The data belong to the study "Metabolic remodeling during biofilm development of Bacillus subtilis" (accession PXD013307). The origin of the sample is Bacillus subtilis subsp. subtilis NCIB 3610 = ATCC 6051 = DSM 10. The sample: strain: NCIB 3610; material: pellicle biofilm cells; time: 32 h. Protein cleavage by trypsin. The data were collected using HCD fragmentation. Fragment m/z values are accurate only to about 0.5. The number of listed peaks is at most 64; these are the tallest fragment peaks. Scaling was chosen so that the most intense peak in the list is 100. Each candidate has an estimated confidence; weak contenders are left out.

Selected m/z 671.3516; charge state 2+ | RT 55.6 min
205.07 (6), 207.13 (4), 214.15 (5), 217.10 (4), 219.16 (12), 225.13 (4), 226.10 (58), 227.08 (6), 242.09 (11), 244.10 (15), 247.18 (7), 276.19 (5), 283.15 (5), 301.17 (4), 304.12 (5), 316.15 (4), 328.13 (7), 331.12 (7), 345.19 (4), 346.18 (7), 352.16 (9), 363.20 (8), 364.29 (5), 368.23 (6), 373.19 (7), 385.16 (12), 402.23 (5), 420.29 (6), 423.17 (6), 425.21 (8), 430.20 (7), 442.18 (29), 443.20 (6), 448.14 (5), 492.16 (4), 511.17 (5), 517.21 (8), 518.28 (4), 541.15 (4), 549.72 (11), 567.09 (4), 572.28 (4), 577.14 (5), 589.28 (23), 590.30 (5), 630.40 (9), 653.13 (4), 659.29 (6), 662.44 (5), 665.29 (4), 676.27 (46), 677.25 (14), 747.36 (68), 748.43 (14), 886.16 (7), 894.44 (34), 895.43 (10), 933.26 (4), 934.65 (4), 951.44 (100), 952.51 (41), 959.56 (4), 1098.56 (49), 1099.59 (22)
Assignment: GSVFGFASFGPIR
Conf.: 99%
Modifications: none; Formula: C64H92N16O16; Theoretical neutral mass: 1340.6877 Da; Share of listed intensity explained: 75%; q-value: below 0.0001; Protein match: Uncharacterized N-acetyltransferase YuaI (yuaI, O32075); Location: 64-76; Neutral mass: 1340.689 Da
Marked peaks: b3-H2O (226.10); b3 (244.10); a4 (363.20); y3-NH3 (368.23); b4-H2O (373.19); y3 (385.16); y4-NH3 (425.21); b5-H2O (430.20); y4 (442.18); y4 M+1 (443.20); b5 (448.14); y10²⁺ (549.72); y5-NH3 (572.28); b6-H2O (577.14); y5 (589.28); y5 M+1 (590.30); y6-NH3 (659.29); y6 (676.27); y6 M+1 (677.25); y7 (747.36); y7 M+1 (748.43); y8 (894.44); y8 M+1 (895.43); y9 (951.44); y9 M+1 (952.51); y10 (1098.56); y10 M+1 (1099.59)